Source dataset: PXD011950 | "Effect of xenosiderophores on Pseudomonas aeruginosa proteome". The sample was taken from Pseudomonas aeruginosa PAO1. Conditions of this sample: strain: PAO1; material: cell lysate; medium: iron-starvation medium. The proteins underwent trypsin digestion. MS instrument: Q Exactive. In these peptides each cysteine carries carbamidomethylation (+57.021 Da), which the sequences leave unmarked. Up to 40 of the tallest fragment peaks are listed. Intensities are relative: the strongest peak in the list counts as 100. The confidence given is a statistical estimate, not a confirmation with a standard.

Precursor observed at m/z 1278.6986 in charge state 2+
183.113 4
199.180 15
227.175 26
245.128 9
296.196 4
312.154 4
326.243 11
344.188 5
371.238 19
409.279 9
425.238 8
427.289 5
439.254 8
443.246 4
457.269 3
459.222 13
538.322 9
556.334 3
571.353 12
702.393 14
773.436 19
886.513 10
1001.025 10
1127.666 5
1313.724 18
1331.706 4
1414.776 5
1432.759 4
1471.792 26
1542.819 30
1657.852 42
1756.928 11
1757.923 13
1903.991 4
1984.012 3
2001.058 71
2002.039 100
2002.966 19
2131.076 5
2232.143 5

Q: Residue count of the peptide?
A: The peptide is 24 residues long.

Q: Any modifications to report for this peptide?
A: No modifications to list.

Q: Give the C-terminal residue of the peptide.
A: R, that is, arginine.

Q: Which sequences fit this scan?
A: LIVTEPFVDAGTGEQILAMSLPVR
Estimated confidence: 90%
Also possible: none close

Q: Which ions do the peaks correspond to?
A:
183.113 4 n/a
199.180 15 a2
227.175 26 b2
245.128 9 internal-PF
296.196 4 n/a
312.154 4 n/a
326.243 11 b3
344.188 5 n/a
371.238 19 y3
409.279 9 b4-18
425.238 8 n/a
427.289 5 b4
439.254 8 n/a
443.246 4 internal-IVTE
457.269 3 n/a
459.222 13 internal-PFVD
538.322 9 b5-18
556.334 3 b5
571.353 12 y5
702.393 14 y6
773.436 19 y7
886.513 10 y8
1001.025 10 y19^2
1127.666 5 y10
1313.724 18 y12
1331.706 4 n/a
1414.776 5 y13
1432.759 4 n/a
1471.792 26 y14
1542.819 30 y15
1657.852 42 y16
1756.928 11 y17
1757.923 13 y17 iso1
1903.991 4 y18
1984.012 3 y19-17
2001.058 71 y19
2002.039 100 n/a
2002.966 19 n/a
2131.076 5 n/a
2232.143 5 n/a

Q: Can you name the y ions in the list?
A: y3, y5, y6, y7, y8, y10, y12, y13, y14, y15, y16, y17, y18 and y19.

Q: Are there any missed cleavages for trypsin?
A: Count: 0.

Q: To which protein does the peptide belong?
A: Methyl-accepting chemotaxis protein PctC (pctC, Q9HW93), residues 141 to 164.